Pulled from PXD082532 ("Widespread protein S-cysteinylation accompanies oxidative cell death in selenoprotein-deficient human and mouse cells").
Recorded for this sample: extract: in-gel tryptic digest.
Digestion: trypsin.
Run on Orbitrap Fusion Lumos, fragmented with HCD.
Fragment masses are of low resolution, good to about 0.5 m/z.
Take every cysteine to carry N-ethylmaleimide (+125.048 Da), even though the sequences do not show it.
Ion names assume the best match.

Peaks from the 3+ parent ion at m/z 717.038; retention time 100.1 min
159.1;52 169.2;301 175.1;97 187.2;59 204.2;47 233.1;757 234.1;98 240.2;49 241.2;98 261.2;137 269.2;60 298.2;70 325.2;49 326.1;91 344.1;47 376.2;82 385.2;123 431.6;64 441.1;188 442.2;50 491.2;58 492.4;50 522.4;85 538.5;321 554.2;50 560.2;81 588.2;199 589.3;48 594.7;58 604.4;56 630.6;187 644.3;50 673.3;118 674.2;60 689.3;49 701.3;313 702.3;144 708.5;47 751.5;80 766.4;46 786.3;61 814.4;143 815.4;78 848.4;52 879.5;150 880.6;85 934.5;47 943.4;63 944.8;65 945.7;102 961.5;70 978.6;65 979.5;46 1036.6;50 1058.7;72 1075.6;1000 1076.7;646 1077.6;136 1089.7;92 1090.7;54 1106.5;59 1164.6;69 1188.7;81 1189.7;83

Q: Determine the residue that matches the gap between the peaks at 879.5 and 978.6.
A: Taking the difference yields 99.1, in agreement with valine (V), residue mass 99.1.

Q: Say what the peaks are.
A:
175.1: y1 +R
385.2: y3 +PI
522.4: y4 +H
751.5: y6 +TQ
376.2: y6^2
879.5: y7 +Q
978.6: y8 +V
1075.6: y9 +P
538.5: y9^2
1188.7: y10 +I
630.6: y15^3
261.2: b2 +M[+15.9949]I
701.3: b5 +PCD
848.4: b6 +F
814.4: b13^2
943.4: b7-H2O
233.1: a2
673.3: a5
702.3: b5 13C
880.6: y7 13C
979.5: y8 13C
1076.7: y9 13C

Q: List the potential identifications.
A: M[+15.9949]IPCDFLIPVQTQHPIR (confidence 99%)